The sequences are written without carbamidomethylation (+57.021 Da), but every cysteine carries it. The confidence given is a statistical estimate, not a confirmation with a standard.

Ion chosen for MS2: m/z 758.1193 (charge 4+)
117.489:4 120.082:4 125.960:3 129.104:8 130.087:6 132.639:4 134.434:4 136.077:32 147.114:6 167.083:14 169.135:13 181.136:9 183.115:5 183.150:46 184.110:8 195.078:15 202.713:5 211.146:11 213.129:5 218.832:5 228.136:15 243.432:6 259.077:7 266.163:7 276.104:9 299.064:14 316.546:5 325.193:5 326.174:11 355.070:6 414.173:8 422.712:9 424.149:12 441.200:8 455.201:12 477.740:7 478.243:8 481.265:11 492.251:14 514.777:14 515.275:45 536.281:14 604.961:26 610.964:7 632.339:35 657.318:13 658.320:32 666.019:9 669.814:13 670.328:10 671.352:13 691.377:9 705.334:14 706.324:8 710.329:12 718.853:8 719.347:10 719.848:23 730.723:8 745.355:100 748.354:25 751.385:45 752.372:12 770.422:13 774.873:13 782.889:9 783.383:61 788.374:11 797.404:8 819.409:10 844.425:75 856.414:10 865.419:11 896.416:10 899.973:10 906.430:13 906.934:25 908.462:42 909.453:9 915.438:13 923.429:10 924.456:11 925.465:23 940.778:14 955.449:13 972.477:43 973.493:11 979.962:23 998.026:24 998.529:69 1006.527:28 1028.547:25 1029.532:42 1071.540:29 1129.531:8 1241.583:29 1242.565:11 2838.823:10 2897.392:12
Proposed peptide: PIN[Deamidated]DNKEPLNSDVQYTEVQVSSAESHK [fairly confident, 90%]
PTMs: deamidation on N3
Molecular formula: C128H201N35O50
Precursor error: +7.2 ppm
Share of listed intensity explained: 41%
Bond coverage: 14 of 26
Protein: Platelet endothelial cell adhesion molecule (PECAM1, P16284)
Protein positions: 676-702
Precursor neutral mass: 3028.448 Da
Peaks accounted for: 129.104 = y1-H2O; 130.087 = y1-NH3; 136.077 = imm(Y); 147.114 = y1; 183.150 = a2; 211.146 = b2; 266.163 = y2-H2O; 326.174 = b3; 422.712 = y8²⁺; 441.200 = b4; 477.740 = y9-H2O²⁺; 478.243 = y9-H2O²⁺ iso1; 492.251 = int. VQYT; 536.281 = y10²⁺; 658.320 = y6; 669.814 = b12²⁺; 719.347 = b13²⁺; 745.355 = y7; 774.873 = b14-NH3²⁺; 783.383 = b14²⁺; 788.374 = y14-NH3²⁺; 844.425 = y8; 856.414 = b15-NH3²⁺; 906.430 = b16-H2O²⁺; 906.934 = b16-NH3²⁺; 909.453 = b8; 915.438 = b16²⁺; 955.449 = y9-NH3; 972.477 = y9; 979.962 = b17²⁺; 1071.540 = y10

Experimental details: Organism: Homo sapiens. Digestion protease: trypsin. Spectra were acquired by HCD fragmentation.